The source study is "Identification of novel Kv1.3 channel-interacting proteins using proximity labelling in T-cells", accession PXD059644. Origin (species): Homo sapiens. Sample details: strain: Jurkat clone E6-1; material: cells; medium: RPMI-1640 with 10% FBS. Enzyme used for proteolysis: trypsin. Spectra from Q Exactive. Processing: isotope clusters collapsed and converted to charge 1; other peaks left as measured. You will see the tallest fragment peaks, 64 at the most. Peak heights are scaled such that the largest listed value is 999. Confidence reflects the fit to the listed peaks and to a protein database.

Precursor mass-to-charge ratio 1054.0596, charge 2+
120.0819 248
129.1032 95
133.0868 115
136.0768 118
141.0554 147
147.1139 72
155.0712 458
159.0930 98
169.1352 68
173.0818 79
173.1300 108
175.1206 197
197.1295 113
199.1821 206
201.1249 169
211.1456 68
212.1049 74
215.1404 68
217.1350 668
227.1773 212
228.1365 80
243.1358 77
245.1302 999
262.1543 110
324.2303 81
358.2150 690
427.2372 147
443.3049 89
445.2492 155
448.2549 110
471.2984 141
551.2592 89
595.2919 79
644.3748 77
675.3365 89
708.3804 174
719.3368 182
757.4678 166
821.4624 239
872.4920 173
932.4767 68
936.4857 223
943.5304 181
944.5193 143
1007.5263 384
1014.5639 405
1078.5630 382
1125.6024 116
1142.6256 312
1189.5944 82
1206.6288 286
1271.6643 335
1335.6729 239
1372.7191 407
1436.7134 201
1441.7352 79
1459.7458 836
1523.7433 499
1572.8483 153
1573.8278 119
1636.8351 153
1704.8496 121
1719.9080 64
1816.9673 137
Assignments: {"1459.7458": "y14-CH4SO", "358.2150": "int. LPF", "1523.7433": "y14", "1372.7191": "y13-CH4SO", "1014.5639": "y10-CH4SO", "1007.5263": "y9", "1078.5630": "y10", "1271.6643": "y12-CH4SO", "1142.6256": "y11-CH4SO", "1206.6288": "y11", "120.0819": "immonium F", "821.4624": "y7", "1335.6729": "y12", "936.4857": "y8", "227.1773": "b2", "199.1821": "a2", "1436.7134": "y13", "175.1206": "y1", "943.5304": "y9-CH4SO", "708.3804": "y6", "872.4920": "y8-CH4SO", "757.4678": "y7-CH4SO", "445.2492": "int. PFLS", "1636.8351": "y15", "471.2984": "b4", "1816.9673": "y17-CH4SO", "448.2549": "y4", "443.3049": "a4", "675.3365": "int. PFLSTE", "1189.5944": "y11-NH3", "324.2303": "b3", "595.2919": "y5", "644.3748": "y6-CH4SO", "932.4767": "y17-NH3++", "1719.9080": "y16-CH4SO"}
Possible identities: {"ILPFLSTEQAADILM[Oxidation]TTAR": "confident"}
Theoretical neutral mass: 2106.1031 Da
Precursor error: +0.7 ppm
Intensity explained: 63%
Bond coverage: 15 of 18
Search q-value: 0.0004
Protein match: Protein PAT1 homolog 1 (PATL1, Q86TB9)
Residues: 600-618
Species: Homo sapiens
Precursor neutral mass: 2106.105 Da